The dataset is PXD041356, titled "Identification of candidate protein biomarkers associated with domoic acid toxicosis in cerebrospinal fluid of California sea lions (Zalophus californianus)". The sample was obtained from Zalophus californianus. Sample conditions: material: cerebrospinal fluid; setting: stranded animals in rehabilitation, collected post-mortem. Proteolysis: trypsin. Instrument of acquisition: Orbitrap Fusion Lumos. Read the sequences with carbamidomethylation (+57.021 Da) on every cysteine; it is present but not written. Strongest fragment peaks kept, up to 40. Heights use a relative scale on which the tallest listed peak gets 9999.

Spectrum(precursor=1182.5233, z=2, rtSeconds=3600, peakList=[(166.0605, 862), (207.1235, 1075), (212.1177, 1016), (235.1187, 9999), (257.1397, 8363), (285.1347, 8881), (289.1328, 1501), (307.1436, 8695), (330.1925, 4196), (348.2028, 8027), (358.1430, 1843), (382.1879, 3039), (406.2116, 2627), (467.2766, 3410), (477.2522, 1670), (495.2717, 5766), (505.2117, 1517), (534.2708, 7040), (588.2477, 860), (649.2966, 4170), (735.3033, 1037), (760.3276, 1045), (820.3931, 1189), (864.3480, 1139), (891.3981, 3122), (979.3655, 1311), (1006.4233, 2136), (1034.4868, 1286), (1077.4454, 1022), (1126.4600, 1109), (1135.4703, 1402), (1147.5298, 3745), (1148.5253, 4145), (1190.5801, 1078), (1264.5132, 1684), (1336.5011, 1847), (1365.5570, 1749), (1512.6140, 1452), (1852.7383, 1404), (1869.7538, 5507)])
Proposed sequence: IPHFPMEFTEEDNQDGAVCK (99%)
Mass error: +5.2 ppm
Share of listed intensity explained: 84%
Bonds covered: 14 of 19
Protein: Clusterin (CLU, A0A6J2DAG9)
Residues: 262-281
Observed mass: 2363.032 Da
Order taken from the database: I1-P2, P5-E7, N13-Q14, C19-K20
Ions assigned:
307.1436	y2
406.2116	y3
477.2522	y4
534.2708	y5
649.2966	y6
891.3981	y8
1006.4233	y9
1135.4703	y10
1264.5132	y11
1365.5570	y12
1512.6140	y13
1869.7538	y16
1077.4454	y18^2+
348.2028	b3
495.2717	b4
289.1328	y2-H2O
760.3276	y7-NH3
1852.7383	y16-NH3
330.1925	b3-H2O
467.2766	a4
207.1235	internal-PH-CO
235.1187	internal-PH
257.1397	internal-HF-CO
285.1347	internal-HF
358.1430	internal-PME
382.1879	internal-PHF
505.2117	internal-FPME
735.3033	internal-PMEFTE